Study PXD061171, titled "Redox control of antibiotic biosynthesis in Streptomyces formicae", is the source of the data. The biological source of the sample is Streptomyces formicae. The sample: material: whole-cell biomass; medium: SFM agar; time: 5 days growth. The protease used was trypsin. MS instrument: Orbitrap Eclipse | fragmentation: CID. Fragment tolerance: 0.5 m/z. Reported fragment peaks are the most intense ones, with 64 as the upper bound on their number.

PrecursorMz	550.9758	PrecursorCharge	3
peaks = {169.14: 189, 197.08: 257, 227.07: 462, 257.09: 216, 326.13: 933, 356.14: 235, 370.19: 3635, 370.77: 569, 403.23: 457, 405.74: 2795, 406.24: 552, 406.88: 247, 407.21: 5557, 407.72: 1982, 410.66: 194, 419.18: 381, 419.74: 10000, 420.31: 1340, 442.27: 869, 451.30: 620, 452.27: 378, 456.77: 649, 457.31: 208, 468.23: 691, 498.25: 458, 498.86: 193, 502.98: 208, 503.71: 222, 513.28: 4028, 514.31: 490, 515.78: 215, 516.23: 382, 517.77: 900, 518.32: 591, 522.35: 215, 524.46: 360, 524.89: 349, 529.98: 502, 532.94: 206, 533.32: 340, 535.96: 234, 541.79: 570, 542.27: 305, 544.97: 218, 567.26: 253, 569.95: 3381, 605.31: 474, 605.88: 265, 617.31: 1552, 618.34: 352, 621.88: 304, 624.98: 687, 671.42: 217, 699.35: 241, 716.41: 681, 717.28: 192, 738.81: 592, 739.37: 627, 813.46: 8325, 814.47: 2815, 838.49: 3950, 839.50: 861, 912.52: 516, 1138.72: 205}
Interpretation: (tmtpro)-HAPEVPVVDLDR (confidence 99%)
Modified residues: a TMTpro tag on the N-terminus | Elemental formula: C67[13C]7H120N18[15N]2O22 | Cleavages seen: 9 of 11 | Precursor neutral mass: 1649.906 Da | Order not shown by the fragments: P3-E4, L10-D11
Fragment assignments:
419.74  b5^2+
813.46  y7
407.21  y7^2+
513.28  b2
838.49  b5
370.19  b4^2+
569.95  y10^2+
814.47  y7 isotope
617.31  y5
517.77  b7^2+
442.27  b1
839.50  b5 isotope
468.23  b6^2+
624.98  b9^2+
716.41  y6
456.77  y8^2+
739.37  b4
738.81  b11^2+
912.52  y8
514.31  b2 isotope
605.31  y11^2+
403.23  y3
618.34  y5 isotope
567.26  b8^2+
699.35  y6-NH3
1138.72  y10
717.28  y6 isotope